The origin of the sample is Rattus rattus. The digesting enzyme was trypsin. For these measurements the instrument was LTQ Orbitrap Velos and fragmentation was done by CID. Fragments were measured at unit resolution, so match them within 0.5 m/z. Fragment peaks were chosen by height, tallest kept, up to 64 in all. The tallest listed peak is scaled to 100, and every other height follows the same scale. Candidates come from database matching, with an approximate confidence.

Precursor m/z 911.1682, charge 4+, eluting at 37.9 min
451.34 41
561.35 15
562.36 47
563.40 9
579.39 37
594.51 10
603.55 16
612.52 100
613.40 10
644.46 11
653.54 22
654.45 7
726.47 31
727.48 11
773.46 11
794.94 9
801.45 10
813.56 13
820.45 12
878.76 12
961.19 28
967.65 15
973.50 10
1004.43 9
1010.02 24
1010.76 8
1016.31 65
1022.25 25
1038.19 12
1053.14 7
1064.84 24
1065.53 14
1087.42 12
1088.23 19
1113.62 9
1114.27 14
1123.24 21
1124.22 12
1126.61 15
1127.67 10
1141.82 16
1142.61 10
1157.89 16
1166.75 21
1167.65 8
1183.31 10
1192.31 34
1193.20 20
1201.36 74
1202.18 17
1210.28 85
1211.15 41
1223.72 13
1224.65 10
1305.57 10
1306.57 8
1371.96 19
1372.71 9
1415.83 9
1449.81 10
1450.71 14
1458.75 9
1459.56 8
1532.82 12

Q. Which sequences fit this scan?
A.
  EFHHGPDPTDTAPGEQDQDVASSPPESSFQK[iTRAQ8plex], 99%

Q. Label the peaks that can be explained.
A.
451.34,y1+
561.35,y2-H2O+
562.36,y2-NH3+
563.40,y2-NH3+ iso1
579.39,y2+
612.52,y8++
653.54,b12++
726.47,y3+
727.48,y3+ iso1
794.94,b15++
813.56,y4+
820.45,b7+
1038.19,b19++
1087.42,b20++
1123.24,b21++
1126.61,y7+
1127.67,y7+ iso1
1166.75,b22++
1210.28,b23++
1223.72,y8+
1224.65,y8+ iso1
1305.57,b12+
1306.57,b12+ iso1
1371.96,b26++
1449.81,b28-H2O++
1458.75,b28++

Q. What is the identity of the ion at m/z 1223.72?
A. m/z 1223.72 is labelled y8+, which refers to the last 8 residues (PPESSFQK), charge 1+.

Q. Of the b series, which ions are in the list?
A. b7, b12, b15, b19, b20, b21, b22, b23, b26 and b28.